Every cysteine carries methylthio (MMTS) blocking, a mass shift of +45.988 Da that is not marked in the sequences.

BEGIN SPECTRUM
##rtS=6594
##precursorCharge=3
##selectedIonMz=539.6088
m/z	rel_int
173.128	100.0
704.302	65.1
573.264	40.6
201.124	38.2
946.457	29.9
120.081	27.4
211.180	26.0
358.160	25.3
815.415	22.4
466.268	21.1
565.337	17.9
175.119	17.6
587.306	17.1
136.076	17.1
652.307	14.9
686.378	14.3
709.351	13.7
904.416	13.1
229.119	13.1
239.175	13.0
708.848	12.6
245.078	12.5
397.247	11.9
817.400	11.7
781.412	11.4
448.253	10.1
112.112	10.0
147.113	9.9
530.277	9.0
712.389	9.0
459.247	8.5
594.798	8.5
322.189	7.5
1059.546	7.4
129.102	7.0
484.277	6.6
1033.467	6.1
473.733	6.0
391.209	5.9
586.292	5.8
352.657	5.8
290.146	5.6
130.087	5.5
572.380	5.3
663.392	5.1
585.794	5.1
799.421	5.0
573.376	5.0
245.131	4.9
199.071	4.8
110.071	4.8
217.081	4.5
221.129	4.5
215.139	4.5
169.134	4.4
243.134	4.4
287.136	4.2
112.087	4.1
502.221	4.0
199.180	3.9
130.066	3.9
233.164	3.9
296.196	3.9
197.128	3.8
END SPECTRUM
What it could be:
1. SLLDELMEVQHFR (confidence 0.99)
Monoisotopic mass: 1615.8028 Da
Explained intensity: 54%
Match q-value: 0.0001
From protein: O-acyltransferase (Q8K1M9)
Location: 107-119
Protein's organism: Rattus norvegicus
Observed mass: 1615.805 Da
Order taken from the database: S1-L2
Fragment assignments:
173.13 a2
201.12 b2
946.46 y7
120.08 F immonium
358.16 internal LDE
815.42 y6
175.12 y1
587.31 y4
652.31 y10^2+
686.38 y5
709.35 y11^2+ M+1
229.12 internal LD
708.85 y11^2+
245.08 internal DE
530.28 y8^2+
459.25 y3
594.80 y9^2+
322.19 y2
1059.55 y8
473.73 y7^2+
586.29 y9-NH3^2+
585.79 y9-H2O^2+
245.13 internal LM
110.07 H immonium
217.08 internal DE-CO
215.14 internal EL-CO
243.13 internal EL
112.09 R-NH3 immonium
296.20 b3-H2O

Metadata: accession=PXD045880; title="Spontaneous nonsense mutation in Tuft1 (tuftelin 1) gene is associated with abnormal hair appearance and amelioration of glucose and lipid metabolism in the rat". The biological source of the sample is Rattus norvegicus. Sample details: strain: BXH6 recombinant inbred; material: liver; genotype: Tuft1 nonsense mutant. The proteins underwent trypsin digestion. Setup: Orbitrap Exploris 480, HCD.